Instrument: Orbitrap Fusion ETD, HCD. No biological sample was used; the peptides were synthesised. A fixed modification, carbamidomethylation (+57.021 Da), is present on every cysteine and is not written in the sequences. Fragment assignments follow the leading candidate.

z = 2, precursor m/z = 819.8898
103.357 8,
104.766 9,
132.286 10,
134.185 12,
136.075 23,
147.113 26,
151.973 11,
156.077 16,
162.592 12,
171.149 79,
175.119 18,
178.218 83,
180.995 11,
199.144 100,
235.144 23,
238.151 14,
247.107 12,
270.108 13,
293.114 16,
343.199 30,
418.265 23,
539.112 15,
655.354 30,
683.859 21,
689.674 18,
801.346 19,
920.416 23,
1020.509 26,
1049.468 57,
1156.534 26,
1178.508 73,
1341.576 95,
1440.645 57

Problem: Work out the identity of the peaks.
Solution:
| m/z | ion |
|---|---|
| 147.113 | y1 |
| 418.265 | y4 |
| 920.416 | y8 |
| 1049.468 | y9 |
| 1178.508 | y10 |
| 1341.576 | y11 |
| 1440.645 | y12 |
| 199.144 | b2 |
| 171.149 | a2 |
| 293.114 | internal YE |
| 136.075 | imm(Y) |

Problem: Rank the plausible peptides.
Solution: VVVYEEEEEDGTLK
Est. probability: 0.99

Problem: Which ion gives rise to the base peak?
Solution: At m/z 199.144: b2, corresponding to the first 2 residues (VV), charge 1+.

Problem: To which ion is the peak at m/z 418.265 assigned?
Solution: mz=418.265; ion=y4; description=the last 4 residues (GTLK), charge 1+